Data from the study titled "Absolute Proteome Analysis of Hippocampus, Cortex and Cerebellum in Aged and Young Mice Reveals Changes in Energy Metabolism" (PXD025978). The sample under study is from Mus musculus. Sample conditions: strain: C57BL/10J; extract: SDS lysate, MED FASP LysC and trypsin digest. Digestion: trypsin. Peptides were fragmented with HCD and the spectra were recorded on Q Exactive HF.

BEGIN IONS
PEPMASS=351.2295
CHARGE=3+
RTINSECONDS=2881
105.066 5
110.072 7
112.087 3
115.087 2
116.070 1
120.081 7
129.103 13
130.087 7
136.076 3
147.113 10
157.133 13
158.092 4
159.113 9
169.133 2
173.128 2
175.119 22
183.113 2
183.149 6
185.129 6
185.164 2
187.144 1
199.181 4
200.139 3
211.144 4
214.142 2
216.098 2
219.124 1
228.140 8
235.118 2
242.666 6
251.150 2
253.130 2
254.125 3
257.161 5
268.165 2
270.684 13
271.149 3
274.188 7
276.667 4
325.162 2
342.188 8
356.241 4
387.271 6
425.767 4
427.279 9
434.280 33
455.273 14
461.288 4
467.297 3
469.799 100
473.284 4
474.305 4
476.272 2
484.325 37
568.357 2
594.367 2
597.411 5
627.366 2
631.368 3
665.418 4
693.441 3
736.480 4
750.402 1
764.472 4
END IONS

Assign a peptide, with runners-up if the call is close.
LANRIPIVR, probability 99%

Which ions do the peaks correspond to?
469.799 y8 2+, 484.325 y4, 434.280 y7 2+, 175.119 y1, 455.273 b4, 157.133 a2, 427.279 a4, 228.140 b4 2+, 342.188 int(ANR), 274.188 y2, 185.129 b2, 387.271 y3, 183.149 int(IP-CO), 242.666 y4 2+, 597.411 y5, 257.161 y2-NH3, 425.767 y7-NH3 2+, 461.288 y8-NH3 2+, 736.480 y6-NH3, 211.144 int(IP), 158.092 y1-NH3, 271.149 int(NR), 467.297 y4-NH3, 112.087 immonium R-NH3, 568.357 b5

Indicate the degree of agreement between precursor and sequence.
Calc. m/z 351.2293, error +0.4 ppm.

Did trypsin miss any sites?
1 missed: after R4.